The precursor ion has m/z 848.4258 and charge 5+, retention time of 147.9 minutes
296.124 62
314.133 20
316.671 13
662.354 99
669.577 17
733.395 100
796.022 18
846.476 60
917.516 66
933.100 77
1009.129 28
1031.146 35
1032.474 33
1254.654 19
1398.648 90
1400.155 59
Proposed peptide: LVSAQFPIDHFTHIFIDEAGHC[Carbamidomethyl]MEPESLVAIAGLMDVK
Assignment confidence: 0.60
Ions assigned: 662.354 y6; 733.395 y7 +A; 846.476 y8 +I; 917.516 y9 +A; 1398.648 b24^2+; 296.124 int. PES-H2O; 314.133 int. PES

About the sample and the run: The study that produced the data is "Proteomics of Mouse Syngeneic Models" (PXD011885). Species: Mus musculus. enzyme=trypsin. Fragmentation by HCD; spectra measured on Q Exactive.